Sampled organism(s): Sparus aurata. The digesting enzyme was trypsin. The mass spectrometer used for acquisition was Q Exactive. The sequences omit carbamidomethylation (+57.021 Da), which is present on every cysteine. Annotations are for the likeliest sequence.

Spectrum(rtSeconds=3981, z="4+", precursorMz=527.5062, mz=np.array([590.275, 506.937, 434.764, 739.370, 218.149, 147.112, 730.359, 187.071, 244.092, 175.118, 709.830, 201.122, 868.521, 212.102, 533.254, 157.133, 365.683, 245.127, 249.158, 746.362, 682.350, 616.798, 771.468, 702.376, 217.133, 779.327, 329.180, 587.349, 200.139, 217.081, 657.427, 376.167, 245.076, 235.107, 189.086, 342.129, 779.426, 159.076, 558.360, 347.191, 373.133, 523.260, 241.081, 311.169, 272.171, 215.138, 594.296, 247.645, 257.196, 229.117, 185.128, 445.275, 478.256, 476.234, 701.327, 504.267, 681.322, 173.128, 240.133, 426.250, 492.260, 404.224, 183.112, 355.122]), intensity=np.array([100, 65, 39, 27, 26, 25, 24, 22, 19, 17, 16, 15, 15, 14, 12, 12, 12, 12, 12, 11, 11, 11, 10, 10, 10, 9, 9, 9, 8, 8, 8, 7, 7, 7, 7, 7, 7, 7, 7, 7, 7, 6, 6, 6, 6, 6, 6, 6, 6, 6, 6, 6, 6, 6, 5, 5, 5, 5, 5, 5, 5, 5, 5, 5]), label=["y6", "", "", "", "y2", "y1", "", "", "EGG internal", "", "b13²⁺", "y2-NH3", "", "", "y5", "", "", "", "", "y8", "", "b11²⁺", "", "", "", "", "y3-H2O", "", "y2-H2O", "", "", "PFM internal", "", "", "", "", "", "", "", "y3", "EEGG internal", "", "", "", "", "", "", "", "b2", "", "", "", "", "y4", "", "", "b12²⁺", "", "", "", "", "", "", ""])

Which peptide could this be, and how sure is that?
KKPFMLDEEGGEGVGGEEAK (99%)

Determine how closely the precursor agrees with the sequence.
A theoretical m/z of 527.5058 puts the error at +0.8 ppm.

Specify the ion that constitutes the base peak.
Peak m/z 590.275 -> y6: the last 6 residues (GGEEAK), charge 1+.

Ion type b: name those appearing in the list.
b2, b11, b12 and b13.

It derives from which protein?
Eukaryotic translation initiation factor 2 subunit 2 (EIF2S2, A0A671VTR2), residues 44 to 63.